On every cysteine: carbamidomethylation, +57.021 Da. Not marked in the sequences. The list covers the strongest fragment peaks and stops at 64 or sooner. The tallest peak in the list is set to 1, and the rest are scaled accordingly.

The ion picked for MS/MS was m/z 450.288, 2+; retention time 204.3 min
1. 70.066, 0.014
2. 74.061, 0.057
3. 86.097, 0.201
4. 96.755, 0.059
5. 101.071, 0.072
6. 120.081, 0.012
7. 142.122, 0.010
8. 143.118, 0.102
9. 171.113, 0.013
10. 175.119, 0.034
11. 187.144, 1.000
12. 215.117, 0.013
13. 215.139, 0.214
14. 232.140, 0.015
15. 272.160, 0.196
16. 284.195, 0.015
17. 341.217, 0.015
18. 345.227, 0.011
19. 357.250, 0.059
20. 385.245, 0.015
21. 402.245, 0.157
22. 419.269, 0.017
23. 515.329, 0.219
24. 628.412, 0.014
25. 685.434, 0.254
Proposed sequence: TLGIIGLGR, very strong
Neutral mass: 898.561 Da
Marked peaks: 187.144: a2, 685.434: y7, 515.329: y5, 215.139: b2, 86.097: immonium L/I, 272.160: b3, 402.245: y4, 143.118: internal LG-CO, 357.250: a4, 74.061: a1, 175.119: y1, 284.195: internal LGI, 385.245: b4, 232.140: y2, 341.217: internal GIIG, 628.412: y6, 215.117: y2-NH3, 171.113: internal LG, 345.227: y3

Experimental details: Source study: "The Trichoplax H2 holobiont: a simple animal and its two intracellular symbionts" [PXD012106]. Material from Trichoplax sp. H2 was analysed. Sample conditions: material: whole animals. Proteins were proteolysed with trypsin. How were the spectra acquired? On Q Exactive, using HCD.